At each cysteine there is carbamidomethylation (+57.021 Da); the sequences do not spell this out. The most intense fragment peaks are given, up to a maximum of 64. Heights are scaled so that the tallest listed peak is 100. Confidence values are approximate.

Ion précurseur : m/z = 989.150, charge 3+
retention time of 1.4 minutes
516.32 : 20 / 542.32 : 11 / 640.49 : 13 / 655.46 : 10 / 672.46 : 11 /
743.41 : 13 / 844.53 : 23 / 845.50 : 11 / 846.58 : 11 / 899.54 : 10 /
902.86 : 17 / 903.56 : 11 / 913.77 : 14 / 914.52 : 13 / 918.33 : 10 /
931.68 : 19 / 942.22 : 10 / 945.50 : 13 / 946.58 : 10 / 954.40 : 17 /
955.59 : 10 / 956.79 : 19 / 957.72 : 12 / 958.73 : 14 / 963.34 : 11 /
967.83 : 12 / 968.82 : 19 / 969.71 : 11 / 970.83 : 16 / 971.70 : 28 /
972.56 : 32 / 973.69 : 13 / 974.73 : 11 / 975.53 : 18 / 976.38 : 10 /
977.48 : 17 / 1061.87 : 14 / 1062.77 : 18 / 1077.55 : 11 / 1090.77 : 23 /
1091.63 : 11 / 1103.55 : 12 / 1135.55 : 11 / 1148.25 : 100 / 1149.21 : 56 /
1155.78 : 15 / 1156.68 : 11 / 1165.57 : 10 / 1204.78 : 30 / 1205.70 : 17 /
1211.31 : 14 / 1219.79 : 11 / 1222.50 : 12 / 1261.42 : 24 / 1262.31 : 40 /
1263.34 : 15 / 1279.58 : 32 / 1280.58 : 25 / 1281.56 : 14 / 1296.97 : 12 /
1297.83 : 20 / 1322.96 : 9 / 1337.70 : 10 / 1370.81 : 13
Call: LLSDVQGEKIDEVFIGSCMTNIGHFR
Probability: 99%
Calculated mass: 2964.4474 Da
Share of listed intensity explained: 24%
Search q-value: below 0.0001
Labelled peaks: y4 516.32 | b10(2+) 542.32 | y11(2+) 640.49 | y6 743.41 | y7 844.53 | y7 13C 845.50 | y16(2+) 942.22 | y8 975.53 | y8 13C 976.38 | y18(2+) 1062.77 | y9 1135.55 | y20(2+) 1155.78 | y21(2+) 1219.79 | y10 1222.50 | y11 1279.58 | y11 13C 1280.58 | b24(2+) 1322.96

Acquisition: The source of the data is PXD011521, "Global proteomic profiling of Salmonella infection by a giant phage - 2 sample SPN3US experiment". The proteins had been digested by trypsin. The data come from LTQ Orbitrap Velos. Fragments were measured at unit resolution, so match them within 0.5 m/z.